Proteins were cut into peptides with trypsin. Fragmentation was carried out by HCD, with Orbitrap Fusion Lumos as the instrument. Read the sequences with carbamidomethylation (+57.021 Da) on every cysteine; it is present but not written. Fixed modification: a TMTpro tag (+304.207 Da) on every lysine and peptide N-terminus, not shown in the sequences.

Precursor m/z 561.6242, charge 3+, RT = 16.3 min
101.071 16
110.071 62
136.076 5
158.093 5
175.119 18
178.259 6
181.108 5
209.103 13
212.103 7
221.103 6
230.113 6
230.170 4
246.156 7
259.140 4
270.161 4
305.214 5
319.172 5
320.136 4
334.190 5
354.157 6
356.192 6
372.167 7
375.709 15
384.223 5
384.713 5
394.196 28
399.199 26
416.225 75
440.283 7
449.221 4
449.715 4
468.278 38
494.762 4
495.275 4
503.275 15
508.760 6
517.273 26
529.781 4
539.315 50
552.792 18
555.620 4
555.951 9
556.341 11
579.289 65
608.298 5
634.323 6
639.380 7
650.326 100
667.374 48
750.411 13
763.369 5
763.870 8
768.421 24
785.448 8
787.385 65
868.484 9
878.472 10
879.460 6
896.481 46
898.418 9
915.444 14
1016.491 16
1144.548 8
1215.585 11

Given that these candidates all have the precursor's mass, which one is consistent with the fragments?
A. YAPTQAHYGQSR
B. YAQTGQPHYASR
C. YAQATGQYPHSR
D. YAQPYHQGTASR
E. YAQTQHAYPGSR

Which one? E, YAQTQHAYPGSR.

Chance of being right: 0.99
Fragment annotation:
y1	175.12
y3	319.17
y4	416.23
y5	579.29
y6	650.33
y7	787.39
y7^2	394.20
y8	915.44
y9	1016.49
y10	1144.55
y11	1215.59
y11^2	608.30
b1	468.28
b2	539.32
b3	667.37
b4	768.42
b5	896.48
b6^2	517.27
b7^2	552.79
b8^2	634.32
y1-NH3	158.09
y4-NH3	399.20
y8-NH3	898.42
y8-H2O^2	449.22
y8-NH3^2	449.72
b4-H2O	750.41
b5-H2O	878.47
b5-NH3	879.46
b6-NH3^2	508.76
a1	440.28
a3	639.38
a5	868.48
prec-H2O^3	555.62
prec-NH3^3	555.95
internal-HA-CO	181.11
internal-HA	209.10
internal-QT-H2O	212.10
internal-QT	230.11
internal-HAY	372.17
imm. Q	101.07
imm. H	110.07
imm. Y	136.08
whole tag	305.21